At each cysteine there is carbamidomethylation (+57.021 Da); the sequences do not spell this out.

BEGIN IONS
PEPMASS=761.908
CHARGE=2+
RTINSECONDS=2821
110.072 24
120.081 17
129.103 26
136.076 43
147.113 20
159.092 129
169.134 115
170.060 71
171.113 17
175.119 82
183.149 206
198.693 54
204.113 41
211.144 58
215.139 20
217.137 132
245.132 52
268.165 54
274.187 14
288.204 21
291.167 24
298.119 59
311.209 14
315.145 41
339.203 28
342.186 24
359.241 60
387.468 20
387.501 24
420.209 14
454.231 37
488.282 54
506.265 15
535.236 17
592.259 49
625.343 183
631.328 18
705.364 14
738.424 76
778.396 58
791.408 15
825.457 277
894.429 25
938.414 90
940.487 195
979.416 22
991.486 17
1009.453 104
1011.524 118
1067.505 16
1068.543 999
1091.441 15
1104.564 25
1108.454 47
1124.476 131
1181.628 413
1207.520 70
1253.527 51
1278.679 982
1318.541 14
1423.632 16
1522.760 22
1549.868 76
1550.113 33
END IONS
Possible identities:
1. IMPLGADSIHEAIR | almost certain, 99%
Modified residues: none | Chemical formula: C66H111N19O20S | Monoisotopic mass: 1521.7973 Da | Cleavages seen: 13 of 13 | Protein: Enolase (eno, A0AAE6M6D2) | Residues: 167-180 | Cleavage: one end was not made by the enzyme | Stretches of unproven order: none
Fragment assignments: {"y1": 175.119, "y2": 288.204, "y3": 359.241, "y4": 488.282, "y5": 625.343, "y6": 738.424, "y7": 825.457, "y8": 940.487, "y9": 1011.524, "y9^2+": 506.265, "y10": 1068.543, "y11": 1181.628, "y12": 1278.679, "y13^2+": 705.364, "b2": 245.132, "b3": 342.186, "y12-17^2+": 631.328, "a2": 217.137, "internal LG": 171.113, "internal PL-28": 183.149, "internal PL": 211.144, "internal PLG": 268.165, "internal PLGA": 339.203, "internal PLGAD": 454.231, "H immonium": 110.072}

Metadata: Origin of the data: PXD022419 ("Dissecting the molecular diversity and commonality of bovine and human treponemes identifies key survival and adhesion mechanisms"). Experimental condition: organism: Treponema phagedenis; material: cell pellet. Digestion was done with trypsin. Run on Q Exactive.